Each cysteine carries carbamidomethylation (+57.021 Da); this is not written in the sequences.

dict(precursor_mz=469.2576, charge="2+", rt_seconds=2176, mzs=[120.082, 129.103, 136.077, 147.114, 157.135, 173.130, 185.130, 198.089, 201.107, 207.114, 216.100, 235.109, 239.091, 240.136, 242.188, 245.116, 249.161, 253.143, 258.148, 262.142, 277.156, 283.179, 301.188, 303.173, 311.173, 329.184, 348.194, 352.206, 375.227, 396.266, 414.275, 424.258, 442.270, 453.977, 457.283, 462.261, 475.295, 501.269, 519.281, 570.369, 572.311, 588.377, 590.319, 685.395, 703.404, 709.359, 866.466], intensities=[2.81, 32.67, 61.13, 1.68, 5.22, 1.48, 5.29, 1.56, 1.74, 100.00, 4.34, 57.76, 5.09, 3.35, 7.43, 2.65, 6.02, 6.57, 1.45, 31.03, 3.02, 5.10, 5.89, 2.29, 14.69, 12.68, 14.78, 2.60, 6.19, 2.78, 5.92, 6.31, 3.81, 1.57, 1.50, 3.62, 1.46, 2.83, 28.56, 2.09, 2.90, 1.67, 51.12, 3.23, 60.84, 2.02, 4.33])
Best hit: AYLAGSIKD
Estimated confidence: 0.99
Elemental formula: C42H68N10O14
Mass error: +9.6 ppm
Share of listed intensity explained: 82%
From protein: DENN domain-containing protein 10 (DENND10, Q8TCE6)
Position in protein: 153-161
Neutral mass: 936.501 Da
Residues the ladder does not order: K8-D9
What each peak is: 207.114 = a2, 136.077 = immonium Y, 703.404 = y7, 235.109 = b2, 590.319 = y6, 262.142 = y2, 519.281 = y5, 348.194 = b3, 329.184 = internal-LAGS, 242.188 = internal-IK, 375.227 = y3, 249.161 = internal-YL-CO, 185.130 = internal-LA, 157.135 = internal-LA-CO, 216.100 = internal-AGS, 866.466 = y8, 462.261 = y4, 240.136 = internal-GSI-H2O, 685.395 = y7-H2O, 277.156 = internal-YL, 572.311 = y6-H2O, 501.269 = y5-H2O, 245.116 = y2-NH3, 352.206 = y7++, 198.089 = internal-AGS-H2O, 258.148 = internal-GSI

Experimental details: This one is from Homo sapiens. The experiment used HCD for fragmentation.